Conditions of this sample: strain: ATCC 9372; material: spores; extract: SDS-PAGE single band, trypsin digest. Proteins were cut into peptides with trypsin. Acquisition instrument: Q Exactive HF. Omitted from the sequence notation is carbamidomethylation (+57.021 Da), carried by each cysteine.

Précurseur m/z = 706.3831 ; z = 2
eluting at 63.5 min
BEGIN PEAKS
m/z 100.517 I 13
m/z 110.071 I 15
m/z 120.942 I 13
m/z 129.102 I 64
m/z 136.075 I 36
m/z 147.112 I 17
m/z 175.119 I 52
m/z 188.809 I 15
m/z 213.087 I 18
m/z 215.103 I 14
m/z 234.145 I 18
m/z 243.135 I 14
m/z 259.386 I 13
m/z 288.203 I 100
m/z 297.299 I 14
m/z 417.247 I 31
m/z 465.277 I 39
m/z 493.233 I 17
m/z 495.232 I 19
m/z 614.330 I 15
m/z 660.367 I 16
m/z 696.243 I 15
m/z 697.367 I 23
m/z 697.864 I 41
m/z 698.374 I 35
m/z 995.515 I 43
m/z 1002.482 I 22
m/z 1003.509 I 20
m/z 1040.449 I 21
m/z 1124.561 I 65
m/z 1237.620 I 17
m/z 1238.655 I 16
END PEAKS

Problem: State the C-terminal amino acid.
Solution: Arginine, symbol R.

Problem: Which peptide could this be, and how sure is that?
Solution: (-17.03)-QIEEIRKDELR, 95%

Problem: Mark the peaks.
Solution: 175.119 [y1]; 243.135 [int IE]; 288.203 [y2]; 417.247 [y3]; 465.277 [y7^2+]; 660.367 [y5]; 697.367 [p-H2O^2+]; 697.864 [p-NH3^2+]; 995.515 [b8]; 1124.561 [b9]